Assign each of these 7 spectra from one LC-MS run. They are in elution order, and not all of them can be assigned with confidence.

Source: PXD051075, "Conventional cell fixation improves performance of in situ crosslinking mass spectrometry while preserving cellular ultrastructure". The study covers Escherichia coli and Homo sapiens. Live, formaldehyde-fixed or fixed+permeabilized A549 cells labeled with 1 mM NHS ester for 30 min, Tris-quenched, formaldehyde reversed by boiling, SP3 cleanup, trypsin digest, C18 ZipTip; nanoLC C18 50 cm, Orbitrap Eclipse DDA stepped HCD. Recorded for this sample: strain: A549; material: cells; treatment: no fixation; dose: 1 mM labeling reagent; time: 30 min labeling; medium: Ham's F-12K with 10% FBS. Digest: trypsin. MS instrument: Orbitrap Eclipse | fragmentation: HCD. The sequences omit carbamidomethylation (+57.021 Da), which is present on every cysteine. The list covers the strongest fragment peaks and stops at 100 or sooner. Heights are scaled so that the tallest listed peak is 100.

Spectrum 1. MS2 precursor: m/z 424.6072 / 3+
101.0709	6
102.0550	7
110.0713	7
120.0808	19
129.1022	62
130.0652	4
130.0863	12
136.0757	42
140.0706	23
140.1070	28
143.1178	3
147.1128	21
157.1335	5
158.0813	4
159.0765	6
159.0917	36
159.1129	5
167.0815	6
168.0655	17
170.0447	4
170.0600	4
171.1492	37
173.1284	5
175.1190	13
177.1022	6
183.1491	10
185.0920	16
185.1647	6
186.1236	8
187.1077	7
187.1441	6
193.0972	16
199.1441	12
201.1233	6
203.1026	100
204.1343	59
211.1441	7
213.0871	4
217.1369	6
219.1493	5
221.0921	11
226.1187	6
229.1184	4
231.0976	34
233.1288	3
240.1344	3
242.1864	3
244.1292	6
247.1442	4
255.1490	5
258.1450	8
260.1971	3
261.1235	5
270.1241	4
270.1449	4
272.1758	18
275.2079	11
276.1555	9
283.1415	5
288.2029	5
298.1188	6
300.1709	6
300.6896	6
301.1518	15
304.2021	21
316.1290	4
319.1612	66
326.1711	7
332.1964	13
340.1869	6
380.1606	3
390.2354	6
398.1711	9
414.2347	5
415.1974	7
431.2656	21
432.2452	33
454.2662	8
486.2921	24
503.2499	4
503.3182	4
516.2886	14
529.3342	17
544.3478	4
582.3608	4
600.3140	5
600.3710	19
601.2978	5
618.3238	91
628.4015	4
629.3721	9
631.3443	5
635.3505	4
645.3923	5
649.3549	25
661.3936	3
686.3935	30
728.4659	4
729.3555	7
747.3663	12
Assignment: K[+56.0262]FVIKPIDKK
Certainty: 75%
Peak labels: 120.0808 [imm(F)]; 129.1022 [y1-H2O]; 130.0863 [y1-NH3]; 147.1128 [y1]; 157.1335 [a1]; 187.1077 [y3-NH3^2]; 275.2079 [y2]; 300.6896 [y5^2]; 304.2021 [a2]; 332.1964 [b2]; 390.2354 [y3]; 414.2347 [b3-NH3]; 431.2656 [b3]; 486.2921 [y4-NH3]; 503.3182 [y4]; 544.3478 [b4]; 582.3608 [y5-H2O]; 600.3710 [y5]; 728.4659 [y6]

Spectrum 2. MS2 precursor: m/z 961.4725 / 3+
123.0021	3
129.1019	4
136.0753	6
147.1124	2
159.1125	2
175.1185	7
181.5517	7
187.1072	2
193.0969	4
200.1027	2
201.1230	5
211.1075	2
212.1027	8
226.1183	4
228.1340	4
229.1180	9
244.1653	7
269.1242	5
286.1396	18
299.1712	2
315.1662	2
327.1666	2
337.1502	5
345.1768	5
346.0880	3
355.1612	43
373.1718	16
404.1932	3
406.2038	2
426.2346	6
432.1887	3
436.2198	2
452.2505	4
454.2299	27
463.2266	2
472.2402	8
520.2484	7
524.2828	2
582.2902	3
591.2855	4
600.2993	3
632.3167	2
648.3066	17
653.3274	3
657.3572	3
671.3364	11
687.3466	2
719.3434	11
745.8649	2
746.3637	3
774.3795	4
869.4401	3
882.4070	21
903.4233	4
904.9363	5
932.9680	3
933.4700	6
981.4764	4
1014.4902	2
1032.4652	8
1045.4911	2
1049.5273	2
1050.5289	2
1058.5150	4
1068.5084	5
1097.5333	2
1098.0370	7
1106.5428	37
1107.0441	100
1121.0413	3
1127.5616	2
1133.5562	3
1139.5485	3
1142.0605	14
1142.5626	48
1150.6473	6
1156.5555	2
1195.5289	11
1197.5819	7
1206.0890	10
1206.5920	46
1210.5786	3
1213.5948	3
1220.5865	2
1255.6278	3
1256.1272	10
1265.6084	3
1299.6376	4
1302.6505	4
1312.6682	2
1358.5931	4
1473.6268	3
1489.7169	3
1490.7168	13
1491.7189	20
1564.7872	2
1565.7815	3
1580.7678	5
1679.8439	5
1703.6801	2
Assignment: [+27.9949]-SLGSVQAPSYGARPVSSAASVYAGAGGSGSR
Certainty: 85%
Peak labels: 136.0753 [imm(Y)]; 159.1125 [internal SV-CO]; 175.1185 [y1]; 187.1072 [internal SV]; 200.1027 [internal QA]; 201.1230 [a2]; 211.1075 [b2-H2O]; 228.1340 [internal VQ]; 229.1180 [b2]; 286.1396 [b3]; 299.1712 [internal VQA]; 315.1662 [internal SVQ]; 345.1768 [a4]; 355.1612 [b4-H2O]; 373.1718 [b4]; 406.2038 [y4]; 454.2299 [b5-H2O]; 463.2266 [y5]; 472.2402 [b5]; 520.2484 [y6]; 582.2902 [b6-H2O]; 591.2855 [y7]; 600.2993 [b6]; 632.3167 [internal PSYGAR]; 648.3066 [y8]; 653.3274 [b7-H2O]; 671.3364 [b7]; 719.3434 [y9]; 882.4070 [y10]; 932.9680 [y21^2]; 933.4700 [y21^2 13C]; 981.4764 [y11]; 1014.4902 [y22^2]; 1068.5084 [y12]; 1097.5333 [y24-H2O^2]; 1098.0370 [y24-NH3^2]; 1106.5428 [y24^2]; 1133.5562 [y25-NH3^2]; 1139.5485 [y13]; 1142.0605 [y25^2]; 1197.5819 [y26-NH3^2]; 1206.0890 [y26^2]; 1210.5786 [y14]; 1255.6278 [y27^2]; 1256.1272 [y27^2 13C]; 1302.6505 [b13]; 1580.7678 [y18]

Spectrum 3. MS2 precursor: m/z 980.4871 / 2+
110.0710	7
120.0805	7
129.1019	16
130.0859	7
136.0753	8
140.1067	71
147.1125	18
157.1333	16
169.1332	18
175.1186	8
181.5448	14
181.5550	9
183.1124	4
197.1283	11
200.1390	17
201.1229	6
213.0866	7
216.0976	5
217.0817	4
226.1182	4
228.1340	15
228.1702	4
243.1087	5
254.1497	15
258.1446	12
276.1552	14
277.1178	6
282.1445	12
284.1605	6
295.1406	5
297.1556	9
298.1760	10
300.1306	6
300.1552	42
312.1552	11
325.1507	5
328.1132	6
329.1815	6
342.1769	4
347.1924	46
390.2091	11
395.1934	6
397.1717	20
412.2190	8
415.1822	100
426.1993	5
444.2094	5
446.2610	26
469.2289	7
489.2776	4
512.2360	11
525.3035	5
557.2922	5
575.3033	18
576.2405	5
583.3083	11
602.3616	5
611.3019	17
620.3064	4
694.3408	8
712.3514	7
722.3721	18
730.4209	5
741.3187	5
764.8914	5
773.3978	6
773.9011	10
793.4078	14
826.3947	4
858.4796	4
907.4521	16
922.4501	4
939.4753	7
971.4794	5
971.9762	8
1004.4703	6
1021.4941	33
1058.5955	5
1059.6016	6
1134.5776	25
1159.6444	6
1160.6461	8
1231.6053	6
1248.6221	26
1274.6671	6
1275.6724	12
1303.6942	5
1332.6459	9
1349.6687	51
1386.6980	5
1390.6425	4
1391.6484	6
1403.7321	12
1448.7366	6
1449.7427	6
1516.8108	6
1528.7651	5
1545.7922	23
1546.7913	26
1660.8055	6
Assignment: K[+56.0262]DDPVTNLNNAFEVAEK
Certainty: 60%
Next best: [+56.0262]-KDDPVTNLNNAFEVAEK - 30%
The peaks do not settle the modification site.
Peak labels (first sequence): 120.0805 [imm(F)]; 129.1019 [y1-H2O]; 130.0859 [y1-NH3]; 147.1125 [y1]; 157.1333 [a1]; 169.1332 [internal PV-CO]; 183.1124 [internal VT-H2O]; 197.1283 [internal PV]; 200.1390 [internal NL-CO]; 201.1229 [internal VT]; 213.0866 [internal DP]; 216.0976 [internal TN]; 228.1340 [internal NL]; 258.1446 [y2-H2O]; 276.1552 [y2]; 277.1178 [internal FE]; 282.1445 [b2-H2O]; 298.1760 [internal PVT]; 300.1306 [internal NNA]; 300.1552 [b2]; 312.1552 [internal DPV]; 328.1132 [internal DDP]; 329.1815 [y3-H2O]; 342.1769 [internal NLN]; 347.1924 [y3]; 397.1717 [b3-H2O]; 412.2190 [internal PVTN]; 415.1822 [b3]; 446.2610 [y4]; 512.2360 [b4]; 525.3035 [internal PVTNL]; 557.2922 [y5-H2O]; 575.3033 [y5]; 583.3083 [a5]; 611.3019 [b5]; 694.3408 [b6-H2O]; 712.3514 [b6]; 722.3721 [y6]; 764.8914 [y14-NH3^2]; 773.3978 [y14^2]; 773.9011 [y14^2 13C]; 793.4078 [y7]; 826.3947 [b7]; 907.4521 [y8]; 922.4501 [b8-NH3]; 939.4753 [b8]; 971.4794 [p-H2O^2]; 971.9762 [p-NH3^2]; 1004.4703 [y9-NH3]; 1021.4941 [y9]; 1134.5776 [y10]; 1231.6053 [y11-NH3]; 1248.6221 [y11]; 1332.6459 [y12-NH3]; 1349.6687 [y12]; 1448.7366 [y13]; 1449.7427 [y13 13C]; 1528.7651 [y14-NH3]; 1545.7922 [y14]; 1546.7913 [y14 13C]; 1660.8055 [y15]

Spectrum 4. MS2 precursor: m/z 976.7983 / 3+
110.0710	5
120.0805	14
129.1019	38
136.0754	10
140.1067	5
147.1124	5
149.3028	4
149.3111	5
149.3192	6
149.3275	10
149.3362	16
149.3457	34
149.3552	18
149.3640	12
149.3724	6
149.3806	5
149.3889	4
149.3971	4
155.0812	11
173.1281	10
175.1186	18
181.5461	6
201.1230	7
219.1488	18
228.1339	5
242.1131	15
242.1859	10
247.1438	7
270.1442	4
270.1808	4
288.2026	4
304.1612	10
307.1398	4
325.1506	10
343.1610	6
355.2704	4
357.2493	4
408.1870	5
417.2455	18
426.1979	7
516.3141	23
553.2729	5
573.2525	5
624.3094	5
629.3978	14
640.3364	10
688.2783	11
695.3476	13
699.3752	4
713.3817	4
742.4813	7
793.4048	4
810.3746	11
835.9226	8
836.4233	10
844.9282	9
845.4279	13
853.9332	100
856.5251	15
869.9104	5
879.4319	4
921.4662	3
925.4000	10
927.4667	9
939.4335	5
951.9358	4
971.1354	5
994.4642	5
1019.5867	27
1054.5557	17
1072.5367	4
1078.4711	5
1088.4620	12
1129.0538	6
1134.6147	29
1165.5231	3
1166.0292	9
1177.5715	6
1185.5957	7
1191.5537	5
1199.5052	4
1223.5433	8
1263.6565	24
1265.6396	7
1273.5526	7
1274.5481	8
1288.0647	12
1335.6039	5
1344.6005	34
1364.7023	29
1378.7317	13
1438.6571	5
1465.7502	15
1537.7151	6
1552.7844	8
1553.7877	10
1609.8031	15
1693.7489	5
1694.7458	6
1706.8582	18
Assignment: LKLEDFFARN[+0.9840]SYVAGQYDDAASYQR
Certainty: 90%
Peak labels: 120.0805 [imm(F)]; 136.0754 [imm(Y)]; 175.1186 [y1]; 242.1859 [b2]; 355.2704 [b3]; 553.2729 [y4]; 624.3094 [y5]; 695.3476 [y6]; 810.3746 [y7]; 925.4000 [y8]; 1088.4620 [y9]; 1165.5231 [y20^2]; 1166.0292 [y20^2 13C]; 1199.5052 [y10-NH3]; 1273.5526 [y11]; 1274.5481 [y11 13C]; 1335.6039 [y23-NH3^2]; 1693.7489 [y15]; 1694.7458 [y15 13C]

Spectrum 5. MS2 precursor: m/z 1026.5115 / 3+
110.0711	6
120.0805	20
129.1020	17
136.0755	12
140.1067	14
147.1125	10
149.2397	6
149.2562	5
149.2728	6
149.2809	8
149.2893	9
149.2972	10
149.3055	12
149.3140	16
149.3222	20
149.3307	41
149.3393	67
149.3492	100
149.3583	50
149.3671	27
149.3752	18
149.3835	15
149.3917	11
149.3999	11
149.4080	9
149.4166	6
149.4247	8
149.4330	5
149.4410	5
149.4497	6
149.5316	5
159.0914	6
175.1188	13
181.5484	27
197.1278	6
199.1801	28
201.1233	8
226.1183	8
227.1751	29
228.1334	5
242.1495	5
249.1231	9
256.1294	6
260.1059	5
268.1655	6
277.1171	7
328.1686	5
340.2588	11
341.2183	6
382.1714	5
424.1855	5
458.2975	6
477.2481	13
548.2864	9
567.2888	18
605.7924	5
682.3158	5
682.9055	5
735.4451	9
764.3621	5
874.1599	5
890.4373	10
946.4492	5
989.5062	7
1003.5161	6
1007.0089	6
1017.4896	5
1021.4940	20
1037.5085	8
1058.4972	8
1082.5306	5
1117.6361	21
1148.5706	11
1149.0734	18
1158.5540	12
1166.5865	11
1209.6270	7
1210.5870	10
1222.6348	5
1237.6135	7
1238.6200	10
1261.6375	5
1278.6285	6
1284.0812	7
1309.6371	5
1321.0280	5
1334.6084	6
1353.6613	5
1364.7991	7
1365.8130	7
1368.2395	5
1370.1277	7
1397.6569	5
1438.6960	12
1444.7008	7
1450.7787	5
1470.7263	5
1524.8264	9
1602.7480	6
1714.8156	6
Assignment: LLLATM[+15.9949]ESMNGGKLYSNAYLNDLAGCIK via the M+1 peak
Certainty: 55%
Next best: LLLATMESM[+15.9949]NGGKLYSNAYLNDLAGCIK via the M+1 peak - 30%
The peaks do not settle the modification site.
Peak labels (first sequence): 129.1020 [y1-H2O]; 136.0755 [imm(Y)]; 147.1125 [y1]; 199.1801 [a2]; 227.1751 [b2]; 340.2588 [b3]; 477.2481 [y4]; 548.2864 [y5]; 890.4373 [y8]; 1003.5161 [y9]; 1037.5085 [b19^2]; 1148.5706 [y10-H2O]; 1166.5865 [y10]; 1237.6135 [y11]; 1238.6200 [y11 13C]; 1438.6960 [y13]

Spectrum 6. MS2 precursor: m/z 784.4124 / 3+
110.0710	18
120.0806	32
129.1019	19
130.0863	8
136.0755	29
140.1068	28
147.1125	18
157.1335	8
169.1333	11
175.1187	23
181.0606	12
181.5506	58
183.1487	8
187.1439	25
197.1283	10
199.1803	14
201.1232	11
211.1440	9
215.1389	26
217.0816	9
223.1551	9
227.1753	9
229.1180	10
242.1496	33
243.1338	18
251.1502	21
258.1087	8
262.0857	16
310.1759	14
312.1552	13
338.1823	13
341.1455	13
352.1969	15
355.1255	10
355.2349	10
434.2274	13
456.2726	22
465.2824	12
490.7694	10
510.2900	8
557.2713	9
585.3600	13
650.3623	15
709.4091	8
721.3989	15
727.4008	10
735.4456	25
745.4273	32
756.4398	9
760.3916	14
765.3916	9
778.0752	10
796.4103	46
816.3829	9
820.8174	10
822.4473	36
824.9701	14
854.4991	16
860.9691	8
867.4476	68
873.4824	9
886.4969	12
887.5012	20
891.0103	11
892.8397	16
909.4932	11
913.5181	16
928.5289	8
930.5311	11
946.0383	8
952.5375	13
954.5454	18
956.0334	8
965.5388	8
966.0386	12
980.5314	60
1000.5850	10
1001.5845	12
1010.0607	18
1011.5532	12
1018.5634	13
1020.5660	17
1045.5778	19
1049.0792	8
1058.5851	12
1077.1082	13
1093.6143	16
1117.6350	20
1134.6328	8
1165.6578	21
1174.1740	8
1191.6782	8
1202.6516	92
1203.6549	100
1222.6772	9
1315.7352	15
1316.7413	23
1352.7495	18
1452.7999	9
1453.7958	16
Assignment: NM[+15.9949]AEQIIQEIYSQIQSK[+56.0262]KK
Certainty: 30%
Next best: NM[+15.9949]AEQIIQEIYSQIQSKK[+56.0262]K - 10%
The peaks do not settle the modification site.
Peak labels (first sequence): 129.1019 [y1-H2O]; 130.0863 [y1-NH3]; 136.0755 [imm(Y)]; 147.1125 [y1]; 262.0857 [b2]; 824.9701 [y13^2]; 1010.0607 [y16^2]; 1045.5778 [y17^2]; 1165.6578 [y9]

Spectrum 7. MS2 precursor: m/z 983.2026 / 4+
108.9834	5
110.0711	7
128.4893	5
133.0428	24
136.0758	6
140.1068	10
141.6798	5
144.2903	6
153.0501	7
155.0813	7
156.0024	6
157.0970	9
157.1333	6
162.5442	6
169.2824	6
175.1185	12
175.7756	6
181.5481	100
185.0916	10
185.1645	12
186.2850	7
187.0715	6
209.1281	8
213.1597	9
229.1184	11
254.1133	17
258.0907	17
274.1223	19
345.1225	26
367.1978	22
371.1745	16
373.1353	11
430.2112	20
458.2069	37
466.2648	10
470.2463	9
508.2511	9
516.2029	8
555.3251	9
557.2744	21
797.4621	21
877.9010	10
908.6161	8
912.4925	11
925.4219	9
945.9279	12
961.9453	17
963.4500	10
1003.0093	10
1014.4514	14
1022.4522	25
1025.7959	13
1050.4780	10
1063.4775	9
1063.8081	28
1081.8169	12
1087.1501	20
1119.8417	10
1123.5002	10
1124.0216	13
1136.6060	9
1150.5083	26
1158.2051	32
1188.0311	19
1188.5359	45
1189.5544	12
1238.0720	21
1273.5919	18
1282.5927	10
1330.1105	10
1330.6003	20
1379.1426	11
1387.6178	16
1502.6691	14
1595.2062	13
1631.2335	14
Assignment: SPCIVLADADLDN[+0.9840]AVEFAHHGVFYHQGQCCIAASR
Certainty: 25%
Next best: SPCIVLADADLDNAVEFAHHGVFYHQGQCCIAASR via the M+1 peak - 20%; SPCIVLADADLDNAVEFAHHGVFYHQ[+0.9840]GQCCIAASR - 5%
Peak labels (first sequence): 110.0711 [imm(H)]; 133.0428 [imm(C(cam))]; 136.0758 [imm(Y)]; 157.0970 [a2]; 175.1185 [y1]; 185.0916 [b2]; 345.1225 [b3]; 371.1745 [internal PCI]; 373.1353 [internal ADAD]; 430.2112 [a4]; 458.2069 [b4]; 470.2463 [internal PCIV]; 557.2744 [b5]; 945.9279 [y16^2]; 963.4500 [y25^3]; 1014.4514 [y17^2]; 1022.4522 [y9]; 1063.8081 [y28^3]; 1123.5002 [y19^2]; 1150.5083 [y10]; 1158.2051 [y31^3]; 1188.0311 [y20^2]; 1188.5359 [y20^2 13C]; 1330.6003 [y23^2]; 1595.2062 [y28^2]